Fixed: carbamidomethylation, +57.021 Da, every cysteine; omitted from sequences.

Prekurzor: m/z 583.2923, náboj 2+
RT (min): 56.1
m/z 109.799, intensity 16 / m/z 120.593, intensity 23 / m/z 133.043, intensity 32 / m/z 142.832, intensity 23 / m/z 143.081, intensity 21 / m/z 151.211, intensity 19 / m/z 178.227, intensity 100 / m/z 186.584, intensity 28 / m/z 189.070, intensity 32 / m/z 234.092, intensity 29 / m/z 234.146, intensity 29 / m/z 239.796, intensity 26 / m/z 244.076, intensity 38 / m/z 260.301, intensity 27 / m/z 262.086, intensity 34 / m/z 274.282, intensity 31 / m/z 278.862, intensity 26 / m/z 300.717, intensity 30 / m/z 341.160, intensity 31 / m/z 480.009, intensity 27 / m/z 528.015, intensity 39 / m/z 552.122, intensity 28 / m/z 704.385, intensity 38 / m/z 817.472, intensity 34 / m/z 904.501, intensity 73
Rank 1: CTSILDEISK (prob. 0.90)
Modified residues: only the fixed ones | Chemical formula: C48H84N12O19S | Mass error: +0.3 ppm | Source protein: Multidrug resistance protein 1, putative (PBANKA_1237800, A0A509ANP8) | Measured neutral mass: 1164.570 Da | Order taken from the database: C1-T2, L5-I8, S9-K10
Peak labels: a1 at 133.043; a2 at 234.092; y2 at 234.146; b2-18 at 244.076; b2 at 262.086; y6 at 704.385; y7 at 817.472; y8 at 904.501

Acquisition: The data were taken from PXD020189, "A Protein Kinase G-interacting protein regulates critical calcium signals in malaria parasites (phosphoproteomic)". The material is from Plasmodium berghei ANKA. Recorded for this sample: strain: ANKA. The enzyme used for digestion was trypsin. Recorded on Orbitrap Fusion Lumos.